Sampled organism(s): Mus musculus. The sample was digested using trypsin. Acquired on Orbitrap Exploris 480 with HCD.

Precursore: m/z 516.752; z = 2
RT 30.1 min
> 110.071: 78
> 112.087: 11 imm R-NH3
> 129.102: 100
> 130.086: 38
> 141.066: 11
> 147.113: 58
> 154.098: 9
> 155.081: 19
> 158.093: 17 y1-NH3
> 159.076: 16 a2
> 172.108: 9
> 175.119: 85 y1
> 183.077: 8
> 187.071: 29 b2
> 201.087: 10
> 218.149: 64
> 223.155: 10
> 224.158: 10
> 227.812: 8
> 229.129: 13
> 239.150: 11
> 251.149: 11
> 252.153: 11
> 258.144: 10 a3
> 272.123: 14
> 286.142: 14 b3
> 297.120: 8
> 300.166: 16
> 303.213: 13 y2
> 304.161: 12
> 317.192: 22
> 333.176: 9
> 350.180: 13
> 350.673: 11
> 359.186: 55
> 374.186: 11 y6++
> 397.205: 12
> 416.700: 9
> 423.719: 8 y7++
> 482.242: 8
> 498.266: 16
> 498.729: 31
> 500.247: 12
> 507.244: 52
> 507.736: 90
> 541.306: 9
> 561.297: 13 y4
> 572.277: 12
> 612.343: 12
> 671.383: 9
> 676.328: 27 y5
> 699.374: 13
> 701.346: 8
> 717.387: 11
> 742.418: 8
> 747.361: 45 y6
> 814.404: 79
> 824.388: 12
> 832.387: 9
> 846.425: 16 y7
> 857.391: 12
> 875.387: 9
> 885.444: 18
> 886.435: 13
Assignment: GEVADEEKR - firm, 99%
Mods: none; Chemical formula: C41H69N13O18; Monoisotopic mass: 1031.4884 Da; Explained intensity: 22%; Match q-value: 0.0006; Protein match: Polycomb complex protein BMI-1 (Bmi1, P25916); Protein positions: 115-123; Protein's organism: Mus musculus